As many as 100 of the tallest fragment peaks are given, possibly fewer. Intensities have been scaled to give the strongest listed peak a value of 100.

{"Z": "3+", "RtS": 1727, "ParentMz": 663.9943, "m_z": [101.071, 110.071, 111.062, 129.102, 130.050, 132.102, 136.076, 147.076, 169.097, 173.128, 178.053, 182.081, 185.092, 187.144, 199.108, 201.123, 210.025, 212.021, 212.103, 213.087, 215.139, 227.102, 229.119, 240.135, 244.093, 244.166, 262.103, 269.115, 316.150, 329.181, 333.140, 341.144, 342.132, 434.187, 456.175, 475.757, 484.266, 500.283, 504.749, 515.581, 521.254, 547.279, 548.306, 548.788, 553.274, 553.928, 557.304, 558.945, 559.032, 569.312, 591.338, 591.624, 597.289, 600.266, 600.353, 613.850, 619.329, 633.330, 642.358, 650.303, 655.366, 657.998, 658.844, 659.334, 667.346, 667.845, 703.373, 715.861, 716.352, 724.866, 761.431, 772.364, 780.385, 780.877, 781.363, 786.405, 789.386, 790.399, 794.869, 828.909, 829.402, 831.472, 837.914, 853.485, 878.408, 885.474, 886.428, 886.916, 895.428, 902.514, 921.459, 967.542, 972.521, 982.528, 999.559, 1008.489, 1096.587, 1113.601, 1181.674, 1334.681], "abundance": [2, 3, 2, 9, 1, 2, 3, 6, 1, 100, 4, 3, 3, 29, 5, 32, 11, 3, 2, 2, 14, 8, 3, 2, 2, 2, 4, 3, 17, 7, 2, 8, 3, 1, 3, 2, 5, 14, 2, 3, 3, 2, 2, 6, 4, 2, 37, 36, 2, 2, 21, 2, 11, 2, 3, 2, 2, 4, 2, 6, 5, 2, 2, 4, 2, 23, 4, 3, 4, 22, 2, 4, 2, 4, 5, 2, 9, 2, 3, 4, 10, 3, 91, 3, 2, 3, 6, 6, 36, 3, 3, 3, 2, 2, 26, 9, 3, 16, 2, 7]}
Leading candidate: SLDPENPTKSC(+57.02)KSRGSNL
Reliability: 99%
PTMs: carbamidomethylation on C11
Chemical formula: C80H136N26O31S
Calculated monoisotopic mass: 1988.9586 Da
Mass error: +1.3 ppm
Explained intensity: 59%
Protein match: Large ribosomal subunit protein uL22 (RPL17, P18621)
Protein positions: 5-22
Taxon: Homo sapiens
Stretches of unproven order: S1-L2, P7-K9, S13-G15, S16-N17
Ion assignments:
132.102: y1
633.330: y6
761.431: y7
921.459: y8
1008.489: y9
504.749: y9²⁺
1334.681: y12
667.845: y12²⁺
724.866: y13²⁺
789.386: y14²⁺
837.914: y15²⁺
558.945: y15³⁺
895.428: y16²⁺
597.289: y16³⁺
201.123: b2
316.150: b3
829.402: b15²⁺
229.119: y2-NH3
658.844: y12-H2O²⁺
659.334: y12-NH3²⁺
715.861: y13-H2O²⁺
716.352: y13-NH3²⁺
780.385: y14-H2O²⁺
780.877: y14-NH3²⁺
828.909: y15-H2O²⁺
886.428: y16-H2O²⁺
886.916: y16-NH3²⁺
173.128: a2
185.092: DP-CO internal
199.108: PT internal
212.103: NP internal
213.087: DP internal
227.102: PE internal
244.093: EN internal
341.144: PEN internal
342.132: DPE internal
456.175: DPEN internal

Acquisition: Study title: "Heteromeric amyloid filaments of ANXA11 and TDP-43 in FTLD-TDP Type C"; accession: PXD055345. In terms of species, the sample is from Homo sapiens. Sarkosyl-insoluble filaments were extracted from cortex of individuals with FTLD-TDP Type C and analysed by chymotryptic peptide mass spectrometry. The aim was to identify the proteins that make up the filaments, including ANXA11 together with TDP-43. Runs are STAGE-tip peptide fractions from two individuals. The sample: material: prefrontal cortex, sarkosyl-insoluble filament extract; clinical group: FTLD-TDP type C; extract: sarkosyl-insoluble, chymotrypsin digest; fraction: 2. The protein sample was treated with chymotrypsin for digestion. Spectra were acquired by HCD fragmentation; the instrument was Q Exactive Plus.